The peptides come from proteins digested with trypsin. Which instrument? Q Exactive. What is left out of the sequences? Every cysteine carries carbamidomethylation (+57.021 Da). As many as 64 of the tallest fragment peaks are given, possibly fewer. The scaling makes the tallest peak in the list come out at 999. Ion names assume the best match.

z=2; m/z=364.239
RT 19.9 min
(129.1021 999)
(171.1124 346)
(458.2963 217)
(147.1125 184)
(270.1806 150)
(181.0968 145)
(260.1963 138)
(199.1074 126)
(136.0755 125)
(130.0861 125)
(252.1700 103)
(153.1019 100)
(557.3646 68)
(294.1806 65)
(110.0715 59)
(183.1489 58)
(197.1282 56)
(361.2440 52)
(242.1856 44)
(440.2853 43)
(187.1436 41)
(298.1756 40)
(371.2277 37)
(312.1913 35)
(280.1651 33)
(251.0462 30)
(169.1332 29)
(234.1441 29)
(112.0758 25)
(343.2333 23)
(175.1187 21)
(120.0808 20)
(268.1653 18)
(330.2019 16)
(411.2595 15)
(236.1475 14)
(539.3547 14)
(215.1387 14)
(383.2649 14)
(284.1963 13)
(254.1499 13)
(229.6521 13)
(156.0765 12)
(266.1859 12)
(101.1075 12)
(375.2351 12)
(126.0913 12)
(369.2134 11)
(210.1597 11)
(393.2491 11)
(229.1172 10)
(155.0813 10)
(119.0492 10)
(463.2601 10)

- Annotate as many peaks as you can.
  147.1125 → y1 +K
260.1963 → y2 +L
361.2440 → y3 +T
458.2963 → y4 +P
229.6521 → y4(2+)
557.3646 → y5 +V
171.1124 → b2 +AV
270.1806 → b3 +V
129.1021 → y1-18
130.0861 → y1-17
343.2333 → y3-18
440.2853 → y4-18
539.3547 → y5-18
153.1019 → b2-18
252.1700 → b3-18
242.1856 → a3
169.1332 → int VP-28
181.0968 → int PT-18
187.1436 → int TL-28
197.1282 → int VP
199.1074 → int PT
215.1387 → int TL
280.1651 → int VPT-18
294.1806 → int PTL-18
298.1756 → int VPT
312.1913 → int PTL
411.2595 → int VPTL
101.1075 → immonium K

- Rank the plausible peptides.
  AVVPTLK, probability 99%

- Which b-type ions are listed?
  b2 and b3.

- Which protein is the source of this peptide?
  Rho guanine nucleotide exchange factor 5 (ARHGEF5, A0A9L0RF05), residues 838 to 844.

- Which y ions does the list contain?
  y1, y2, y3, y4 and y5.